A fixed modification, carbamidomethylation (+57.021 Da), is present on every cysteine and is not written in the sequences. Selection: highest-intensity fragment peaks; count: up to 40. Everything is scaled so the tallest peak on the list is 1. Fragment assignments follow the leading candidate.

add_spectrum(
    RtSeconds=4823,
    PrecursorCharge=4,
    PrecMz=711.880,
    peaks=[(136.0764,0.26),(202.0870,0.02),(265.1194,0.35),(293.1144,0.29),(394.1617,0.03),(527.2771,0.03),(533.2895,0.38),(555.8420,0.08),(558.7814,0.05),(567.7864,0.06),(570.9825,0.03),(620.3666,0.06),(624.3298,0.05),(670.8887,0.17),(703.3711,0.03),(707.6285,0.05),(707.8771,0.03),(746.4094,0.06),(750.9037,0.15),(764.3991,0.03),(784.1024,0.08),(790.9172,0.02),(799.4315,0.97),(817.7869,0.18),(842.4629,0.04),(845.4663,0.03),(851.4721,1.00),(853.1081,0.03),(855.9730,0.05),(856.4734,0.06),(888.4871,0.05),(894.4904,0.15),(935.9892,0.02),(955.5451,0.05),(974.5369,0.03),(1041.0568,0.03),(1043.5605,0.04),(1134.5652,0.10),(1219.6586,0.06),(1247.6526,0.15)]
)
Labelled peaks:
136.08  imm Y
265.12  a2
293.11  b2
394.16  b3
527.28  internal RPIC
533.29  y14(3+)
555.84  y10(2+)
558.78  b9-H2O(2+)
567.79  b9(2+)
570.98  y15(3+)
620.37  y11(2+)
624.33  b10(2+)
670.89  y12(2+)
707.63  prec-NH3(4+)
707.88  prec-NH3(4+)+i
746.41  y19(3+)
750.90  y13(2+)
764.40  b6
784.10  y20(3+)
790.92  y14-NH3(2+)
799.43  y14(2+)
817.79  y21(3+)
851.47  y22(3+)
855.97  y15(2+)
856.47  y15(2+)+i
894.49  y23(3+)
935.99  y16(2+)
974.54  b8
1041.06  y18(2+)
1134.57  b9
1219.66  a10
1247.65  b10
Top candidate: YETTIRPICLPCTEGSIQALRLPR
Estimated confidence: 99%
Molecular formula: C123H206N36O37S2
Explained intensity: 94%
Backbone bonds with an ion: 13 of 23
Measured neutral mass: 2843.491 Da

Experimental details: enzyme=trypsin. Fragment spectra were generated by HCD and measured on Orbitrap Fusion Lumos.